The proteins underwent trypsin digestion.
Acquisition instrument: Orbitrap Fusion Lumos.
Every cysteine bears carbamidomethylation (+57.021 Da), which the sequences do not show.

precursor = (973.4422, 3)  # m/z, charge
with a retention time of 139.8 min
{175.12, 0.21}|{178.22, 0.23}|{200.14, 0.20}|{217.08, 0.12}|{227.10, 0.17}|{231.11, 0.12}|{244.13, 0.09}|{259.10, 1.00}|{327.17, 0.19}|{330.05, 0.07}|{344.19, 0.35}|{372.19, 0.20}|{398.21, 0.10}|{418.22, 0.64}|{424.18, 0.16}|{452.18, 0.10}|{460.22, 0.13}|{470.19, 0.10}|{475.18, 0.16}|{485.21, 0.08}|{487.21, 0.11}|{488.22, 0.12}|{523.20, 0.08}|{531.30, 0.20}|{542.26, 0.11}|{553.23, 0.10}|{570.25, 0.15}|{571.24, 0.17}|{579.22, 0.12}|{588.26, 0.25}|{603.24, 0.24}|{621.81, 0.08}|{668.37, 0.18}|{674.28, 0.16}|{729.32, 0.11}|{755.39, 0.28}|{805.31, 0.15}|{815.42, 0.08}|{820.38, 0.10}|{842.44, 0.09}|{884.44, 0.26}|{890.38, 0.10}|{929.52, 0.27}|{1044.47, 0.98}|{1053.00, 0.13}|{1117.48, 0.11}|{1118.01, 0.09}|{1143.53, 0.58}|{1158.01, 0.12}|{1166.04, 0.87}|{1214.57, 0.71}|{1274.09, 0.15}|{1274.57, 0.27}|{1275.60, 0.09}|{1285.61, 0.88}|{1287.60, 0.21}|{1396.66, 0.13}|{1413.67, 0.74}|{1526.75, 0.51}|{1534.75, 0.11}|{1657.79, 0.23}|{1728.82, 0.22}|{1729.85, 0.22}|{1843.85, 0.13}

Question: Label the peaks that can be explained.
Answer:
175.12	y1 +R
418.22	y3 +GW
531.30	y4 +I
668.37	y5 +H
755.39	y6 +S
884.44	y7 +E
1044.47	y8 +C
1143.53	y9 +V
1214.57	y10 +A
1285.61	y11 +A
1413.67	y12 +Q
1526.75	y13 +L
1657.79	y14 +M
1728.82	y15 +A
1843.85	y16 +D
1053.00	y19²⁺ +GGF
1166.04	y21²⁺ +PE
259.10	b3 +SGN
372.19	b4 +I
487.21	b5 +D
588.26	b6 +T
470.19	b5-NH3
570.25	b6-H2O
571.24	b6-NH3
231.11	a3
344.19	a4
217.08	internal DT
227.10	internal PE
488.22	internal PEGGF
603.24	internal PEGGFD

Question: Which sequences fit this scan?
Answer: SGNIDTPEGGFDAMLQAAVCESHIGWR [very strong]

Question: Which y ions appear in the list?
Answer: y1, y3, y4, y5, y6, y7, y8, y9, y10, y11, y12, y13, y14, y15, y16, y19 and y21.

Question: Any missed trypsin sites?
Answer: Zero.

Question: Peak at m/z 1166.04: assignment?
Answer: The ion observed at m/z 1166.04 is y21²⁺. It represents the last 21 residues (PEGGFDAMLQAAVCESHIGWR), charge 2+.